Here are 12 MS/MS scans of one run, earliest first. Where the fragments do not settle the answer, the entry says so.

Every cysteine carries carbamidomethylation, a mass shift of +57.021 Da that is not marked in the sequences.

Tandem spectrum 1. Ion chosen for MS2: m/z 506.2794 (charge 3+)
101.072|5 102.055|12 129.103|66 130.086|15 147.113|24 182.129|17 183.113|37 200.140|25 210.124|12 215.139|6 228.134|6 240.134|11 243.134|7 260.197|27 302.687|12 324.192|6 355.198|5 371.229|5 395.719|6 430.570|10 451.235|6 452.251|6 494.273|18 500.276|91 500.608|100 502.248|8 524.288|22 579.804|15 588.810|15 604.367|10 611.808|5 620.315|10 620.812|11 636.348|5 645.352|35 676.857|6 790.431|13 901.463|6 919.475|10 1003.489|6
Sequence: QVLEKEGESKELK (confidence 99%)
Elemental formula: C65H113N17O24
Bond coverage: 8 of 12
Organism: Homo sapiens
Peak assignments:
a1 101.072
imm E 102.055
y1-H2O 129.103
y1-NH3 130.086
y1 147.113
a2 200.140
b2-H2O 210.124
internal LE-CO 215.139
b2 228.134
internal LE 243.134
y2 260.197
y5 2+ 302.687
b3-NH3 324.192
b6-H2O 2+ 355.198
y3-H2O 371.229
y7 2+ 395.719
y11 3+ 430.570
y8-H2O 2+ 451.235
b4-H2O 452.251
p-H2O 3+ 500.276
p-NH3 3+ 500.608
y9 2+ 524.288
y10-H2O 2+ 579.804
y10 2+ 588.810
y5 604.367
b11-H2O 2+ 620.315
b11-NH3 2+ 620.812
y11-H2O 2+ 636.348
y11 2+ 645.352
b12-H2O 2+ 676.857
y7 790.431
y8-H2O 901.463
y8 919.475

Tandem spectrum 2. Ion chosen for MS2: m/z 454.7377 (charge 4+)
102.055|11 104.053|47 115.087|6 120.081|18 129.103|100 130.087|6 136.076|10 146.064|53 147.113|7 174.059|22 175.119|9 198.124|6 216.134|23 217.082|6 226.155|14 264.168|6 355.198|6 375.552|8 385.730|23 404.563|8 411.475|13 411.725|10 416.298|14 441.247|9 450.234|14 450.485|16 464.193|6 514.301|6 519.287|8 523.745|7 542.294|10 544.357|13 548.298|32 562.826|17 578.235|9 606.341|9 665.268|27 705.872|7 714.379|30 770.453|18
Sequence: (+42.01)-MSKSESPKEPEQLRK (confidence 99%)
Elemental formula: C76H130N22O27S
Bond coverage: 10 of 14
Peak assignments:
imm E 102.055
imm M 104.053
y1-H2O 129.103
y1-NH3 130.087
a1 146.064
y1 147.113
b1 174.059
internal SK-H2O 198.124
internal SK 216.134
internal SE 217.082
internal PK 226.155
y4-NH3 2+ 264.168
internal PKE 355.198
y9 3+ 375.552
y6 2+ 385.730
y10 3+ 404.563
y14 4+ 411.475
y14 4+ 13C 411.725
y3 416.298
y7-H2O 2+ 441.247
p-H2O 4+ 450.234
p-NH3 4+ 450.485
y8 2+ 514.301
y13 3+ 519.287
b9 2+ 523.745
y4 544.357
y14 3+ 548.298
y9 2+ 562.826
y10 2+ 606.341
y12-NH3 2+ 705.872
y12 2+ 714.379
y6 770.453

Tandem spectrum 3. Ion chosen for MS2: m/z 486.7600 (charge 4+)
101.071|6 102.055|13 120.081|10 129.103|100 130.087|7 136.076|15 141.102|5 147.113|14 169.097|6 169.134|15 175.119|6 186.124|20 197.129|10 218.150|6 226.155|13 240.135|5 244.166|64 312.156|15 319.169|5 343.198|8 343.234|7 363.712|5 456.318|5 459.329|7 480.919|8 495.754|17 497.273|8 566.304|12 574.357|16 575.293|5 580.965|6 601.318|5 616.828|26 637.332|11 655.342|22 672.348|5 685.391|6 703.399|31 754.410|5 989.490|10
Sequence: GKPVDSQTSRSESEIVPK (confidence 90%)
Elemental formula: C81H138N24O31
Bond coverage: 8 of 17
Organism: Homo sapiens
Peak assignments:
imm Q 101.071
imm E 102.055
y1-H2O 129.103
y1-NH3 130.087
y1 147.113
b2-NH3 169.097
b2 186.124
y2-H2O 226.155
b5-H2O 2+ 240.135
y2 244.166
internal PVD 312.156
y3 343.234
y4 456.318
b5 497.273
y10 2+ 566.304
y11 2+ 616.828
y12-NH3 2+ 672.348
Apparently also in the isolation window: TPKGPSSVEDIKAK [z=3] - y2 218.150, y4 459.329, y5 574.357, b7 655.342, y6 703.399, b8 754.410

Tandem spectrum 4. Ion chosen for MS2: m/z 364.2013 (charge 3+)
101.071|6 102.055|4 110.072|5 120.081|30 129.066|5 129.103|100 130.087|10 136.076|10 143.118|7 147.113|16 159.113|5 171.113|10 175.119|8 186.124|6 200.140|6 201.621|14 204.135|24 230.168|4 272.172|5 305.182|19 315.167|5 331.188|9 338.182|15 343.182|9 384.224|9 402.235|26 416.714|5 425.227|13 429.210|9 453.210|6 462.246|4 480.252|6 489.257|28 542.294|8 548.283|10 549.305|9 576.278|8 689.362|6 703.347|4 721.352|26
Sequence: LGAKGDFPTGK (confidence 99%)
Elemental formula: C49H79N13O15
Bond coverage: 9 of 10
Organism: Homo sapiens
Peak assignments:
internal GA-CO 101.071
imm F 120.081
internal GA 129.066
y1-H2O 129.103
y1-NH3 130.087
a2 143.118
y1 147.113
b2 171.113
y2-H2O 186.124
internal AK 200.140
y4 2+ 201.621
y2 204.135
y3 305.182
y4-H2O 384.224
y4 402.235
y8-NH3 2+ 416.714
y8 2+ 425.227
y10-H2O 2+ 480.252
y10 2+ 489.257
b6 542.294
y5 549.305
b7 689.362
y7-H2O 703.347
y7 721.352

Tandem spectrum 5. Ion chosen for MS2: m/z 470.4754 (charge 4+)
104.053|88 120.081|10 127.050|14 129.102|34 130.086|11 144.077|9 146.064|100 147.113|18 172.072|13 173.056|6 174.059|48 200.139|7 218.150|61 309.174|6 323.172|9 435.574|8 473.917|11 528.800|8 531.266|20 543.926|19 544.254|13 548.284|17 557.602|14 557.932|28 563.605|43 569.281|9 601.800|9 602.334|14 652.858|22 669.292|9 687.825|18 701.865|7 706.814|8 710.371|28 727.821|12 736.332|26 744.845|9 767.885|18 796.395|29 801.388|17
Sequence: (+42.01)-MNGDDTFAKRPRDDAK (confidence 99%)
Elemental formula: C77H123N25O28S
Bond coverage: 9 of 15
Organism: Homo sapiens
Peak assignments:
imm M 104.053
imm F 120.081
y1-H2O 129.102
y1-NH3 130.086
internal NG-CO 144.077
a1 146.064
y1 147.113
internal NG 172.072
internal GD 173.056
b1 174.059
y2-H2O 200.139
y2 218.150
y11 3+ 435.574
y12 3+ 473.917
y9 2+ 528.800
y14 3+ 531.266
y15 3+ 569.281
y10 2+ 602.334
y11 2+ 652.858
y12-NH3 2+ 701.865
y12 2+ 710.371
y13 2+ 767.885
y14 2+ 796.395

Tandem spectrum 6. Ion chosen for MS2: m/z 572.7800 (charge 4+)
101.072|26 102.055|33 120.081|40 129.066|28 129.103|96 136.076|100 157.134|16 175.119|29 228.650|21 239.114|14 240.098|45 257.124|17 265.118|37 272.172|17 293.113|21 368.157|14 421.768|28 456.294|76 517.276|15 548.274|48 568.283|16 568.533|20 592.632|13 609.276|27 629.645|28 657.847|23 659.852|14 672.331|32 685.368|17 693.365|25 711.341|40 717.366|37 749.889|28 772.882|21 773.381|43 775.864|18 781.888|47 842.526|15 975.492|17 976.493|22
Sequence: QQQQNVEDAMKEM(+15.99)QKPLAR (confidence 60%); or QQQQNVEDAM(+15.99)KEMQKPLAR (confidence 25%)
The doubt is over which residue is modified.
Organism: Homo sapiens
Peak assignments for the leading candidate:
a1 101.072
imm E 102.055
y1 175.119
y4 2+ 228.650
b2-H2O 239.114
b2-NH3 240.098
b2 257.124
b3-NH3 368.157
y4 456.294
p-H2O 4+ 568.283
p-NH3 4+ 568.533
y15 3+ 592.632
b5-H2O 609.276
y11 2+ 659.852
y12-CH4SO 2+ 685.368
y12 2+ 717.366
y13-CH4SO 2+ 749.889
y13-H2O 2+ 772.882
y13-NH3 2+ 773.381
y13 2+ 781.888

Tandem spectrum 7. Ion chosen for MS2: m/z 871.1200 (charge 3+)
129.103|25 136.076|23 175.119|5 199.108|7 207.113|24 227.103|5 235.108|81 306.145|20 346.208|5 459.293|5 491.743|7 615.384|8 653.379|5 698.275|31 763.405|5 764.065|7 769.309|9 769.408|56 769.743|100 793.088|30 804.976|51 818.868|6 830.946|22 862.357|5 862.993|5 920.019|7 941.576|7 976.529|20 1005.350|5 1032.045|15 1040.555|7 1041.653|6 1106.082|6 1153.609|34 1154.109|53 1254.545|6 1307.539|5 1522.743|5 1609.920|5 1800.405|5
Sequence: YAAPEQNNDPQQSKVVNLGVLAQK (confidence 90%)
Elemental formula: C113H183N33O38
Bond coverage: 9 of 23
Organism: Homo sapiens
Peak assignments:
y1-H2O 129.103
imm Y 136.076
internal PE-CO 199.108
a2 207.113
internal PE 227.103
b2 235.108
b3 306.145
y3 346.208
y4 459.293
y6 615.384
internal PEQNND 698.275
y21 3+ 769.408
y21 3+ 13C 769.743
y22 3+ 793.088
y15 2+ 804.976
y9 941.576
y18 2+ 976.529
y19-NH3 2+ 1032.045
y19 2+ 1040.555
y21 2+ 1153.609
y21 2+ 13C 1154.109

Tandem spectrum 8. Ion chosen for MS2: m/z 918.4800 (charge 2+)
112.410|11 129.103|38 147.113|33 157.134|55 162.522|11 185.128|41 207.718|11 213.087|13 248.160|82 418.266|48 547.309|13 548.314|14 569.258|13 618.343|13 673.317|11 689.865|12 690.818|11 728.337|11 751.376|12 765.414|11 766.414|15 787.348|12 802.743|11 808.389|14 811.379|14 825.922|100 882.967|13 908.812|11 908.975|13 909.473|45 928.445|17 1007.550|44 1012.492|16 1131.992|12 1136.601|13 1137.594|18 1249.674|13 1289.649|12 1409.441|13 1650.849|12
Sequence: AIGNTELENKFAEGITK as its M+1 isotope (confidence 85%)
Elemental formula: C80H131N21O28
Bond coverage: 11 of 16
Organism: Homo sapiens
Peak assignments:
y1-H2O 129.103
y1 147.113
a2 157.134
b2 185.128
y2 248.160
y4 418.266
y5 547.309
y5 13C 548.314
b6-NH3 569.258
y6 618.343
y12 2+ 689.865
y7 765.414
y7 13C 766.414
b8-NH3 811.379
y15 2+ 825.922
p-H2O 2+ 908.975
p-NH3 2+ 909.473
y9 1007.550
y10 1136.601
y10 13C 1137.594
y11 1249.674
y15 1650.849

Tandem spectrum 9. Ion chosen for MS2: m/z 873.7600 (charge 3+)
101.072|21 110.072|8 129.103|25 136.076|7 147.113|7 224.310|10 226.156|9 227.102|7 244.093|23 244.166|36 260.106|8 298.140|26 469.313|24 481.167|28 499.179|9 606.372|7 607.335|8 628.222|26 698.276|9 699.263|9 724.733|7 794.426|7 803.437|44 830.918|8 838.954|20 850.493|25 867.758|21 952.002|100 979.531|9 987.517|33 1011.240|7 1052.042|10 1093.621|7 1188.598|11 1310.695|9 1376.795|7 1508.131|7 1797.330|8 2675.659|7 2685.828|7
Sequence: QDGSQEAPEAPLSSELEPFHPKPK as its M+1 isotope (confidence 80%); or QDGSQ(+0.98)EAPEAPLSSELEPFHPKPK (confidence 10%)
The extra dalton could be deamidation or an isotope peak.
Organism: Homo sapiens
Peak assignments for the leading candidate:
a1 101.072
imm H 110.072
y1-H2O 129.103
y1 147.113
y2-H2O 226.156
internal PE 227.102
b2 244.093
y2 244.166
internal EAP 298.140
y4 469.313
b5-NH3 499.179
y5 606.372
internal PFHPK 607.335
b6-NH3 628.222
b7-H2O 698.276
b7-NH3 699.263
y14-H2O 2+ 794.426
y14 2+ 803.437
y15 2+ 838.954
y7 850.493
p-NH3 3+ 867.758
y17 2+ 952.002
y8 979.531
y18 2+ 987.517
y19 2+ 1052.042

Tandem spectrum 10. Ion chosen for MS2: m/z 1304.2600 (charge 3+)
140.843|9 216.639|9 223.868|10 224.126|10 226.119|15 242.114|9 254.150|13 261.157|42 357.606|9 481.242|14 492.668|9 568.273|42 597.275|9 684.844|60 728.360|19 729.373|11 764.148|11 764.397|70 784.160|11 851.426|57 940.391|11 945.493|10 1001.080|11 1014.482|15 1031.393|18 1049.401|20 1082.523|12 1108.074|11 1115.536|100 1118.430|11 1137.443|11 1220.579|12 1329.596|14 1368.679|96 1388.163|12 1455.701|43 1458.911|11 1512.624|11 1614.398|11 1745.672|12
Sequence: FTTSCMTGYSPQLQGLSSGGSGSYSPGVTYSPVSGYNK as its M+1 isotope (confidence 85%)
Elemental formula: C169H253N43O60S2
Bond coverage: 10 of 37
Organism: Homo sapiens
Peak assignments:
internal PQ 226.119
internal SPG 242.114
internal PGV 254.150
y2 261.157
y4 481.242
y5 568.273
y13 2+ 684.844
y14 2+ 728.360
y7 764.397
y8 851.426
y9 1014.482
b9-H2O 1031.393
b9 1049.401
y10 1115.536
b10-H2O 1118.430
y13 1368.679
y14 1455.701

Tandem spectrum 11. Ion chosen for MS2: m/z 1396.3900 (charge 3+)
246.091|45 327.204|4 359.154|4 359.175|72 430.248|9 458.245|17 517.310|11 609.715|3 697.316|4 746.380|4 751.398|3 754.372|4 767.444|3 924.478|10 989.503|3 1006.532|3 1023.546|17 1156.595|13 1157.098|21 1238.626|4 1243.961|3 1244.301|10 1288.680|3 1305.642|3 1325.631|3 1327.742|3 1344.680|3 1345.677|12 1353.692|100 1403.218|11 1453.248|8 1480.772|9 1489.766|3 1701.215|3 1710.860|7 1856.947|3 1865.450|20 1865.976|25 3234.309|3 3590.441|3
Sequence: MNIVPIVNTNDAVVPPAEPNSDLQGVNVISVKDNDSLAAR as its M+1 isotope (confidence 65%); or MNIVPIVN(+0.98)TNDAVVPPAEPNSDLQGVNVISVKDNDSLAAR (confidence 10%); or MNIVPIVNTN(+0.98)DAVVPPAEPNSDLQGVNVISVKDNDSLAAR (confidence 10%)
Organism: Homo sapiens
Peak assignments for the leading candidate:
b2 246.091
internal NIV 327.204
b3 359.175
a4 430.248
b4 458.245
y5 517.310
y7 746.380
y14 2+ 751.398
b7 767.444
y9 989.503
y22 2+ 1156.595
y22 2+ 13C 1157.098
y12 1288.680
y26-H2O 2+ 1344.680
y26 2+ 1353.692
y27 2+ 1403.218
b14 1480.772
b18-H2O 1856.947

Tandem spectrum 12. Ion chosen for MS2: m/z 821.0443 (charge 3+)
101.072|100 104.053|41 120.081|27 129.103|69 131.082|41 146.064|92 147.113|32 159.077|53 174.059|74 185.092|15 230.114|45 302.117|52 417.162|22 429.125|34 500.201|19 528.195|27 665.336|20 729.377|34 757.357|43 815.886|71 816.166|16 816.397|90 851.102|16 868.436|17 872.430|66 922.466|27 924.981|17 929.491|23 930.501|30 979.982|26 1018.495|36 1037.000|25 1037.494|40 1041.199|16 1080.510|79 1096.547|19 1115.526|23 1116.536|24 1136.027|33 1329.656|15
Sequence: (+42.01)-MQSDDVIWDTLGNKQFCSFK (confidence 90%)
Elemental formula: C108H161N27O35S2
Bond coverage: 8 of 19
Organism: Homo sapiens
Peak assignments:
imm Q 101.072
imm M 104.053
imm F 120.081
y1-H2O 129.103
a1 146.064
y1 147.113
b1 174.059
b2 302.117
internal SDDV 417.162
y11 2+ 665.336
y13 2+ 815.886
y14 2+ 872.430
y17 2+ 1037.000
y17 2+ 13C 1037.494
y18 2+ 1080.510
y9 1115.526
y9 13C 1116.536
y19-NH3 2+ 1136.027
y11 1329.656

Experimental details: The sample was prepared from Homo sapiens. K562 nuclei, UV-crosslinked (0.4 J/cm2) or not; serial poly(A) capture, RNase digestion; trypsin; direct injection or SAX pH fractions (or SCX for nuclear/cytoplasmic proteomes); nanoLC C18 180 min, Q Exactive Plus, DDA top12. Recorded for this sample: strain: K562; material: nuclear fraction; extract: total protein; method: nanoLC-MS/MS Q Exactive Plus, data-dependent. The digest was prepared with trypsin. The technique used to fragment the peptides was HCD.